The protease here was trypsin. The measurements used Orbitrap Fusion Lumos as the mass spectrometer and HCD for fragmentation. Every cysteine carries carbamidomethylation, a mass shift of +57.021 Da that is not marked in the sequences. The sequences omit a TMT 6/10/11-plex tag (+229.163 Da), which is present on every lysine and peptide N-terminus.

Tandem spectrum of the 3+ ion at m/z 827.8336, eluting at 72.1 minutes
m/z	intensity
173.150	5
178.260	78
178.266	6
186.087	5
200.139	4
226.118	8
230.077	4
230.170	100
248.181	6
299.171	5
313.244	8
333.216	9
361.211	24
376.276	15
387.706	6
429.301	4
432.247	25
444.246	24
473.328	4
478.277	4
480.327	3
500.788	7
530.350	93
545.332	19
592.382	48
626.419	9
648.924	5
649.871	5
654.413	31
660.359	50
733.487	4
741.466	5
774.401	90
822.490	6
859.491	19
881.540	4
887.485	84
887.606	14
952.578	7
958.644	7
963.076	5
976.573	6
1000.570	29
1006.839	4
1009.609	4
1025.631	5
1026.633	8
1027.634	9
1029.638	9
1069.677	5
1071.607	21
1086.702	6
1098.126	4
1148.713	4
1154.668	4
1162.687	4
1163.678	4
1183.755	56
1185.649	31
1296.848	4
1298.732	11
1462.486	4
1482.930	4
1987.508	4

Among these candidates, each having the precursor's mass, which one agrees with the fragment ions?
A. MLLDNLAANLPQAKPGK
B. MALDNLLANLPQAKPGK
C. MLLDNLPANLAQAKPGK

MALDNLLANLPQAKPGK (B). Match counts for b and y ions: 16 for A, 22 for B and 7 for C.

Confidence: 99%
Peaks accounted for: internal AN (186.087); internal PQ (226.118); internal DN (230.077); whole tag (230.170); internal LAN (299.171); a(1) (333.216); b(1) (361.211); y(1) (376.276); internal AK (429.301); b(2) (432.247); y(3) (530.350); b(3) (545.332); y(7)(2+) (592.382); y(8)(2+) (648.924); internal PQAK (654.413); b(4) (660.359); y(10)(2+) (741.466); b(5) (774.401); a(6) (859.491); b(6) (887.485); y(4) (887.606); y(5) (958.644); b(14)(2+) (976.573); b(7) (1000.570); y(15)(2+) (1025.631); y(6)-17 (1069.677); b(8) (1071.607); y(6) (1086.702); y(7) (1183.755); b(9) (1185.649); y(8) (1296.848); b(10) (1298.732)